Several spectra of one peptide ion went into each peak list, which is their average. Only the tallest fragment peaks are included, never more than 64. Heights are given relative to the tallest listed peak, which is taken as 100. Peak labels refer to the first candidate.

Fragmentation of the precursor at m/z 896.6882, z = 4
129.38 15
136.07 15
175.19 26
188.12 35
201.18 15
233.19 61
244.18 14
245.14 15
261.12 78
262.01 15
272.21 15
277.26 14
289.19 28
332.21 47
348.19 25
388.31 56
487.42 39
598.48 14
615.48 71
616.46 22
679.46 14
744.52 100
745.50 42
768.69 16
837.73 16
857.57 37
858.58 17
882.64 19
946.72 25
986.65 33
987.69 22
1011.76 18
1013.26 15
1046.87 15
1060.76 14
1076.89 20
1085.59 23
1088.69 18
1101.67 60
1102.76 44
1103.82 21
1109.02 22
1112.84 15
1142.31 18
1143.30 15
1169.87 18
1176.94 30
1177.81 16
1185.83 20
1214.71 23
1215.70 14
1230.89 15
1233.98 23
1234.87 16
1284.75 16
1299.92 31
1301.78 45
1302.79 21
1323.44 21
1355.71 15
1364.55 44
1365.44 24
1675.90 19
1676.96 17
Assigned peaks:
y1 +R 175.19
y2 +N 289.19
y3 +V 388.31
y4 +V 487.42
y5 +Q 615.48
y6 +E 744.52
y7 +I 857.57
y8 +E 986.65
y9 +D 1101.67
y10 +I 1214.71
y11 +S 1301.78
y14 +DQM 1675.90
y19++ 1112.84
y21++ +HV 1230.89
y23++ +GQ 1323.44
y23+++ 882.64
y29+++ 1109.02
b2 +ME 261.12
b3 +A 332.21
b6 +FEA 679.46
b19++ 1076.89
b20++ +M 1142.31
b21++ +S 1185.83
b23++ +ID 1299.92
b24++ +E 1364.55
y2-NH3 272.21
y5-NH3 598.48
y11-NH3 1284.75
y17-H2O++ 1011.76
a2 233.19
y4++ or b2-NH3 244.18
y5 isotope 616.46
y6 isotope 745.50
y7 isotope 858.58
y8 isotope 987.69
y9 isotope 1102.76
y10 isotope 1215.70
y11 isotope 1302.79
y14 isotope 1676.96
Sequence: MEAFEAFLGQHVLANHIDQMSIDEIEQVVNR
Chance of being right: 99%
Modifications: none; Explained intensity: 72%; Cleavages seen: 19 of 30

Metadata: Source species: Zea mays. Fragmentation: HCD. Fragment masses are of low resolution, good to about 0.5 m/z.